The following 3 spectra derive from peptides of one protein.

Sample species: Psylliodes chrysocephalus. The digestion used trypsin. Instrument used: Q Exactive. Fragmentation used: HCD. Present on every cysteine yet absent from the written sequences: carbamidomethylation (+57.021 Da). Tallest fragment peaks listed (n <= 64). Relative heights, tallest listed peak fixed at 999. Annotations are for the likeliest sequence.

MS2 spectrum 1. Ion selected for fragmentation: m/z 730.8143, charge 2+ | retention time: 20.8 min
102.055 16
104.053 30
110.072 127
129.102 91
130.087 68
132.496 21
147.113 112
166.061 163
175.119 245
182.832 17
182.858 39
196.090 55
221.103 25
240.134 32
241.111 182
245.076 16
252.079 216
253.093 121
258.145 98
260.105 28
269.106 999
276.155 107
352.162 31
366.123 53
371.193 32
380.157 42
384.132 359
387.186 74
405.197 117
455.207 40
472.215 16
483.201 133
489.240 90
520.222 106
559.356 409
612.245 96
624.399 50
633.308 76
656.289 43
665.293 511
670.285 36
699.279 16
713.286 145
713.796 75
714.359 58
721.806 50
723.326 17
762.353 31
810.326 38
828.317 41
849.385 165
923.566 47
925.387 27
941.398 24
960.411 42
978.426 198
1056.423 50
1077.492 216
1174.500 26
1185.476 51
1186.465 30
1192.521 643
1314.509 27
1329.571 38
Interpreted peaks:
147.113	y1
276.155	y2
405.197	y3
520.222	y4
633.308	y5
762.353	y6
849.385	y7
978.426	y8
1077.492	y9
1192.521	y10
1329.571	y11
665.293	y11^2
269.106	b2
384.132	b3
483.201	b4
612.245	b5
699.279	b6
828.317	b7
941.398	b8
1056.423	b9
1185.476	b10
1314.509	b11
129.102	y1-18
130.087	y1-17
258.145	y2-18
387.186	y3-18
960.411	y8-18
1174.500	y10-18
656.289	y11-18^2
366.123	b3-18
241.111	a2
455.207	a4
721.806	precursor-18^2
245.076	int(DE)
253.093	int(HD)
352.162	int(HDV)
102.055	imm. E
104.053	imm. M
110.072	imm. H
Leading candidate: MHDVESELDEEK
ID confidence: near certain, 99%

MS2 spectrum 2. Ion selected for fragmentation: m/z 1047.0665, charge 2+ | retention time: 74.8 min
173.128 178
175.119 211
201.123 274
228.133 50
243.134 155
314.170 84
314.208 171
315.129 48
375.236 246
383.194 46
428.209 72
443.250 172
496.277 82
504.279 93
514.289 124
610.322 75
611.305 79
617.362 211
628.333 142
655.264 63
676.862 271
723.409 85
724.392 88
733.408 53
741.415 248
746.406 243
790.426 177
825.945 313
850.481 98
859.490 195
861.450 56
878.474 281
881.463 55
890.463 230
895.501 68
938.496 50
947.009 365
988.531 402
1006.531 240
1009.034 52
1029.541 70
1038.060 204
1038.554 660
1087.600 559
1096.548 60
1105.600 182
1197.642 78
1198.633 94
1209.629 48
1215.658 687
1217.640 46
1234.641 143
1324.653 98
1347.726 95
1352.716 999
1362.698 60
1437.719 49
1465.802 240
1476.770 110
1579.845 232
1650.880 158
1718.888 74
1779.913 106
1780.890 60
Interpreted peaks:
175.119	y1
375.236	y3
504.279	y4
617.362	y5
746.406	y6
859.490	y7
988.531	y8
1087.600	y9
1215.658	y10
1352.716	y11
676.862	y11^2
1465.802	y12
733.408	y12^2
1579.845	y13
790.426	y13^2
1650.880	y14
825.945	y14^2
1779.913	y15
890.463	y15^2
947.009	y16^2
201.123	b2
314.208	b3
443.250	b4
514.289	b5
628.333	b6
741.415	b7
878.474	b8
1006.531	b9
1105.600	b10
1234.641	b11
1347.726	b12
1476.770	b13
1718.888	b15
1197.642	y10-18
1198.633	y10-17
881.463	y15-18^2
938.496	y16-17^2
496.277	b5-18
610.322	b6-18
611.305	b6-17
723.409	b7-18
724.392	b7-17
861.450	b8-17
173.128	a2
850.481	a8
1038.060	precursor-18^2
1038.554	precursor-17^2
228.133	int(NL)
243.134	int(LE)
314.170	int(LEA)
315.129	int(EAN)
Leading candidate: SILEANLHQVEIELESIR
ID confidence: near certain, 99%

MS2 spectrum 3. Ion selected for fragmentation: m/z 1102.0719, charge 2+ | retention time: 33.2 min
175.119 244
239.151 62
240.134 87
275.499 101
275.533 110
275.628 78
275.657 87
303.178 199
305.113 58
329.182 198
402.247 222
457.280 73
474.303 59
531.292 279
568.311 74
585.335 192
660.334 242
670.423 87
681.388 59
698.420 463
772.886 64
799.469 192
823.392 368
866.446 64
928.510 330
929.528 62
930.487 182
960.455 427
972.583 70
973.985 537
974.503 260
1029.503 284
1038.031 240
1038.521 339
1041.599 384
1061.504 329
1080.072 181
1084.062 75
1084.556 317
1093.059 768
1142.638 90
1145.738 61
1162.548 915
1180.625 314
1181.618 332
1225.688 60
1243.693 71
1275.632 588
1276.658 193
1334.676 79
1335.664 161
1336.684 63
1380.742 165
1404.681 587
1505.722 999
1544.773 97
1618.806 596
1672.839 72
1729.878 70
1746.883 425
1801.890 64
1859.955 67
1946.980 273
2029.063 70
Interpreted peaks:
175.119	y1
303.178	y2
402.247	y3
531.292	y4
660.334	y5
823.392	y6
960.455	y7
1061.504	y8
1162.548	y9
1275.632	y10
1404.681	y11
1505.722	y12
1618.806	y13
1746.883	y14
1859.955	y15
930.487	y15^2
1946.980	y16
973.985	y16^2
1038.031	y17^2
457.280	b4
585.335	b5
698.420	b6
799.469	b7
928.510	b8
1041.599	b9
1142.638	b10
1243.693	b11
1380.742	b12
1672.839	b14
1801.890	b15
1029.503	y17-17^2
239.151	b2-18
240.134	b2-17
568.311	b5-17
681.388	b6-17
1225.688	b11-18
670.423	a6
1093.059	precursor-18^2
329.182	int(QSL)
Leading candidate: KQSLQLTEITTHYEEVQR
ID confidence: near certain, 99%

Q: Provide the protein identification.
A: Paramyosin (PSYICH_LOCUS13448, A0A9P0GES1).

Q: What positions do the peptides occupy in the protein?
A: SILEANLHQVEIELESIR (255-272), KQSLQLTEITTHYEEVQR (574-591), MHDVESELDEEK (748-759).

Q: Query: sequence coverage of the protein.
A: 48 of the 878 residues, or 5%.